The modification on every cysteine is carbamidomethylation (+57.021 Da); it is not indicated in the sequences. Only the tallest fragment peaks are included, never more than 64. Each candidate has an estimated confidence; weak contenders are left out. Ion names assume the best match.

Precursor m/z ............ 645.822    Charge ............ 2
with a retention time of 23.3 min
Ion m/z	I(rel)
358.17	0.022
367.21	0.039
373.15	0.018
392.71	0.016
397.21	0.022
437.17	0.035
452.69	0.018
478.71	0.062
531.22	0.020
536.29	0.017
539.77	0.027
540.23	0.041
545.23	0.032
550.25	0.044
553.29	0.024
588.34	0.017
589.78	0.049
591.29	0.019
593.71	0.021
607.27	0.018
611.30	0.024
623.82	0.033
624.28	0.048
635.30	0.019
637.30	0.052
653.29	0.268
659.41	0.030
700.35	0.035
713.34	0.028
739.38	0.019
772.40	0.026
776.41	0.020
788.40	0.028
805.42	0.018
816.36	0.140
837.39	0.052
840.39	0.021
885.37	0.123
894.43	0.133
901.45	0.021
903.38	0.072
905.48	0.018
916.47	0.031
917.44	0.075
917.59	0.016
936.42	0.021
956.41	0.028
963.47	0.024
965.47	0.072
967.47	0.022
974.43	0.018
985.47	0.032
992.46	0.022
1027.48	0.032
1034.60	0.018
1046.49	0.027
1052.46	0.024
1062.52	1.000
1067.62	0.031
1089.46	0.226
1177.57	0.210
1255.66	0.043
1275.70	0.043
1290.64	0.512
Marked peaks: 397.21 b4, 591.29 b6, 637.30 parent-17^2, 700.35 y5, 894.43 y7, 965.47 y8, 1062.52 y9, 1290.64 parent
Top hit: IDPAGHFWGYK
Reliability: probable
PTMs: none; Formula: C63H83N15O15; Theoretical neutral mass: 1289.6193 Da; Intensity explained: 43%; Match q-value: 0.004; Observed mass: 1289.629 Da

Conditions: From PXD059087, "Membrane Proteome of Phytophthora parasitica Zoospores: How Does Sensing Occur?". Species of origin: Phytophthora nicotianae. Conditions of this sample: material: zoospore flagella membrane fraction; time: zoospore stage; medium: V8 liquid medium, then 2% water agar for 7 days, zoospores released in water; extract: membrane-enriched (Mem-PER), SDS-PAGE gel band in-gel tryptic digest. Digestion of the proteins employed trypsin. Instrument = timsTOF Pro.